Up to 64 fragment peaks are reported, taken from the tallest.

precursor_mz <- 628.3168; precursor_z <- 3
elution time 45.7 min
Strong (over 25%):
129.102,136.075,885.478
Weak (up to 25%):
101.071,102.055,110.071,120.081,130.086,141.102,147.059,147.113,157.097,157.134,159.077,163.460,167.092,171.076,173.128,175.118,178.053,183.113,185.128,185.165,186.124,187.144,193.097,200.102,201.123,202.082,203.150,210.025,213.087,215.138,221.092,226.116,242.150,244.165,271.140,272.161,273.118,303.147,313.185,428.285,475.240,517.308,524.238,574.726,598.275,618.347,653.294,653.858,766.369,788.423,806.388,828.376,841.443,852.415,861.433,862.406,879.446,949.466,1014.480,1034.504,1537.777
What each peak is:
  101.07 immonium Q
  136.08 immonium Y
  157.13 a2
  175.12 y1
  185.13 b2
  271.14 QAA internal
  313.19 b3
  475.24 y9^2
  517.31 y5
  618.35 y6
  788.42 y8-CH4SO
  852.42 y8
  885.48 y9-CH4SO
  949.47 y9
  1014.48 b11-NH3
Peptide matches:
#1 ALQAAYGTSAPSM(ox)TSAALR (strong, 90%)
Modified residues: oxidation on M13 | Elemental formula: C79H131N23O28S | Calculated monoisotopic mass: 1881.9255 Da | Explained intensity: 32% | Cleavages seen: 7 of 18 | Protein: Aldo-keto reductase family 7 member A2 (AKR7A2, A0A4X1W617) | Position in protein: 289-307 | Species: Sus scrofa | Precursor neutral mass: 1881.929 Da | Order not fixed by the main ion series: A1-L2, A4-A10, S12-M13, S15-L18

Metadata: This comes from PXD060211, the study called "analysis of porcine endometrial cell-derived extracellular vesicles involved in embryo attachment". The analysed material came from Sus scrofa domesticus. Sample details: strain: primary endometrial cells; material: extracellular vesicles from cell culture medium; medium: DMEM without fetal bovine serum. Proteolysis: trypsin. MS used: Q Exactive.